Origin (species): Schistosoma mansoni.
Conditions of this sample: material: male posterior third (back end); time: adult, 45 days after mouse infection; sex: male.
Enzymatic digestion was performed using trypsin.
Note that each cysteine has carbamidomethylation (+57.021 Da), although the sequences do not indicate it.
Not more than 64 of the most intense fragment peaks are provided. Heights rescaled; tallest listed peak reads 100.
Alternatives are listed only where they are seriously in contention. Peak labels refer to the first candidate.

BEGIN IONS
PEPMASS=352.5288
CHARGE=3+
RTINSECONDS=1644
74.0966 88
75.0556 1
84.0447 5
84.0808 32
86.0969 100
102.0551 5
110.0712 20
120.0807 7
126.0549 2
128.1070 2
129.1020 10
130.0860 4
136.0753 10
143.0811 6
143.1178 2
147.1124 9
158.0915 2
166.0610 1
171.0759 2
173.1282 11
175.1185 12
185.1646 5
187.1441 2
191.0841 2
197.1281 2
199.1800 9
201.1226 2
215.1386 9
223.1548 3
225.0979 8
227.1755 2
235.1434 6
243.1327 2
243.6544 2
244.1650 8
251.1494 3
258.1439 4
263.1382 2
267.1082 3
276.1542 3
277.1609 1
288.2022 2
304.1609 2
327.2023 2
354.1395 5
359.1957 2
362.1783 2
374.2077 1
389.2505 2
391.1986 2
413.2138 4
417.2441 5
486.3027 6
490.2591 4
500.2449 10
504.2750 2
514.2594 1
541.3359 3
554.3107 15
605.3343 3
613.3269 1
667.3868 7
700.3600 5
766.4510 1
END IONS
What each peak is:
imm. E-H2O	84.0447
imm. K-NH3	84.0808
imm. L/I	86.0969
imm. E	102.0551
imm. H	110.0712
y1-H2O	129.1020
y1-NH3	130.0860
y1	147.1124
a2	199.1800
b2	227.1755
y2-H2O	258.1439
y2	276.1542
internal SHE	354.1395
y3	413.2138
y4	500.2449
y5	613.3269
y6	700.3600
First choice: LLESISHEK
ID confidence: high
Runners-up: none found
Molecular formula: C46H78N12O16; Precursor mass error: -1.2 ppm; Matched intensity: 46%; Bond coverage: 7 of 8; Protein: Putative tropomodulin (G4VJX4); Protein positions: 279-287